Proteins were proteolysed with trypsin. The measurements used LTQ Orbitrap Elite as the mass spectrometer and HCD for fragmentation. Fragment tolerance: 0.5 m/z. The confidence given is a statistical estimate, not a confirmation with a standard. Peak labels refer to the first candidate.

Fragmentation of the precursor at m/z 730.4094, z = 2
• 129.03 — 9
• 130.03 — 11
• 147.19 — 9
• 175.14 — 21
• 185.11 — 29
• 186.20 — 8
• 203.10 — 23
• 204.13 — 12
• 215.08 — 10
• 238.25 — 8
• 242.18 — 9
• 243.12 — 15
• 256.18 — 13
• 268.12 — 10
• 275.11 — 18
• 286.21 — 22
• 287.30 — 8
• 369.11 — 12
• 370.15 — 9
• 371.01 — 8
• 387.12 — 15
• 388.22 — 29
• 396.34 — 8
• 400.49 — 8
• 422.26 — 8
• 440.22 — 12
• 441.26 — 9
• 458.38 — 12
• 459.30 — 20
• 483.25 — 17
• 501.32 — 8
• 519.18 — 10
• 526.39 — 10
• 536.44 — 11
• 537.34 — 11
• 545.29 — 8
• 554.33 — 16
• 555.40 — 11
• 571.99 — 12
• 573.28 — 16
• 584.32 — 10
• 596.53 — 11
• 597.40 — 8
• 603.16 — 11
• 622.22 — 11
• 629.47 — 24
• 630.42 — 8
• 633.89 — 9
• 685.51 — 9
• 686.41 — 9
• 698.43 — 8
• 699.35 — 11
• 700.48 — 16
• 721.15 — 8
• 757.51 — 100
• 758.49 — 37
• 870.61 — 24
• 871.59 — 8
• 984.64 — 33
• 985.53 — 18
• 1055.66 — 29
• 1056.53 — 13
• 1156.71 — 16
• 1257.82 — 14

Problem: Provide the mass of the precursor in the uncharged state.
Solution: In daltons, 1458.804, from (m/z − 1.00728) × 2.

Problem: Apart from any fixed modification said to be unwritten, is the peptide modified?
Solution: No modification to report.

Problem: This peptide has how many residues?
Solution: Peptide length = 16 residues.

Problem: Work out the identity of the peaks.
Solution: 147.19 -> y1 +K; 204.13 -> y2 +G; 275.11 -> y3 +A; 388.22 -> y4 +L; 459.30 -> y5 +A; 629.47 -> y7 +GL; 700.48 -> y8 +A; 757.51 -> y9 +G; 870.61 -> y10 +I; 984.64 -> y11 +N; 1055.66 -> y12 +A; 1156.71 -> y13 +T; 1257.82 -> y14 +T; 203.10 -> b2 +TT; 554.33 -> y6-H2O; 185.11 -> b2-H2O; 286.21 -> b3-H2O; 387.12 -> b4-H2O; 573.28 -> b6-NH3; 175.14 -> a2; 630.42 -> y7 M+1; 758.49 -> y9 M+1; 871.59 -> y10 M+1; 985.53 -> y11 M+1; 1056.53 -> y12 M+1

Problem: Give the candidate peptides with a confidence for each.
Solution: TTTTANIGAGLALAGK (almost certain, 99%)

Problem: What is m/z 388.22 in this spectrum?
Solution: m/z 388.22 is identified as y4, representing the last 4 residues (LAGK), charge 1+.

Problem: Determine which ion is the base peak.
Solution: m/z 757.51, ion y9, the last 9 residues (GAGLALAGK), charge 1+.